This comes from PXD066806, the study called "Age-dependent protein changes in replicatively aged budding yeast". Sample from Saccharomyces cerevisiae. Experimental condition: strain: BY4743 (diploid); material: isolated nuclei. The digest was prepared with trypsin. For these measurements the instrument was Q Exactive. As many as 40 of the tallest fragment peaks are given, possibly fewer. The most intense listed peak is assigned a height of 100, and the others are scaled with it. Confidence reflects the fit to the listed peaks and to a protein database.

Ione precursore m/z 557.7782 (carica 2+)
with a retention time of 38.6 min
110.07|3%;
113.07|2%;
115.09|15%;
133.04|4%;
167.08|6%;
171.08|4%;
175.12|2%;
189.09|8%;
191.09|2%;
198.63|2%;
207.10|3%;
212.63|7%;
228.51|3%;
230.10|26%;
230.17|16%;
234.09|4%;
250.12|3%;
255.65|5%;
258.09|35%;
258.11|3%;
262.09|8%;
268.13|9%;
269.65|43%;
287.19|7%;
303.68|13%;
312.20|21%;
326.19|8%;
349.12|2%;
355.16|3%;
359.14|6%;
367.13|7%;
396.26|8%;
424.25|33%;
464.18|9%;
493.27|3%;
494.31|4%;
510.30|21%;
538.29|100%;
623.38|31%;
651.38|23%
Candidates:
- (tmt)-GHNIPC(cam)TS - 0.99
Precursor error: -1.9 ppm
Explained intensity: 71%
Backbone bonds with an ion: 6 of 7
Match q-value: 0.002
From protein: Multifunctional protein URA2 (URA2, P07259)
Organism: Saccharomyces cerevisiae
Order not shown by the fragments: T7-S8
Annotated peaks: 110.07 Imm-H; 133.04 Imm-C(cam); 189.09 y2-H2O; 207.10 y2; 230.10 internal PC(cam)-CO; 230.17 cleaved tag; 234.09 internal C(cam)T-CO; 258.09 internal PC(cam); 262.09 internal C(cam)T; 287.19 b1; 326.19 b4++; 349.12 y3-H2O; 359.14 internal PC(cam)T; 367.13 y3; 396.26 a2; 424.25 b2; 464.18 y4; 510.30 a3; 538.29 b3; 623.38 a4; 651.38 b4